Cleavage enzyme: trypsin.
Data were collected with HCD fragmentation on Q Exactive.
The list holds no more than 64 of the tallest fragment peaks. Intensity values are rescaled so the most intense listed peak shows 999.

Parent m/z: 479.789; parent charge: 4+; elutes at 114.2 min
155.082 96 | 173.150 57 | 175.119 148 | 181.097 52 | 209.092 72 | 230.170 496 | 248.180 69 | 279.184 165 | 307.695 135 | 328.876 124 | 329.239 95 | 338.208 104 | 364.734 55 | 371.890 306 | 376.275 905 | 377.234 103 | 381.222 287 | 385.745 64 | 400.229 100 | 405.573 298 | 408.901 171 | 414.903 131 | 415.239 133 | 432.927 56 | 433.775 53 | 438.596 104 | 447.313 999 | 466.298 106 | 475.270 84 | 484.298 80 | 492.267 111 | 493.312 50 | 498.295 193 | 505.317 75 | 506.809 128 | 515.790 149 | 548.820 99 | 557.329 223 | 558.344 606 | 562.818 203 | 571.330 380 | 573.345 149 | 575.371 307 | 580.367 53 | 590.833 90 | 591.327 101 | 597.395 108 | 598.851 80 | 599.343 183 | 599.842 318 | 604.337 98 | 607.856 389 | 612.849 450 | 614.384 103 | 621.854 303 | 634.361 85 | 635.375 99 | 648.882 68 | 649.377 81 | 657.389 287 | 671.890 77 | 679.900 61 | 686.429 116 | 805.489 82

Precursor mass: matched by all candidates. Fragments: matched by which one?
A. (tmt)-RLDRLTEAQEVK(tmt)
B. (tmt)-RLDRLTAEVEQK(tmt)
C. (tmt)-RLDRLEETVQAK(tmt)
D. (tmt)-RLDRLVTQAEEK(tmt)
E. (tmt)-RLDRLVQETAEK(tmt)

Answer: C

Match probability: 99%
Assignments:
230.170 cleaved tag
307.695 b3^2
338.208 b6^3
376.275 y1
377.234 b4-NH3^2
381.222 b7^3
385.745 b4^2
414.903 b8^3
415.239 b8^3 M+1
433.775 b5-NH3^2
447.313 y2
498.295 b6-NH3^2
506.809 b6^2
558.344 y3-NH3
562.818 b7-NH3^2
571.330 b7^2
575.371 y3
612.849 b8-H2O^2
614.384 b3
621.854 b8^2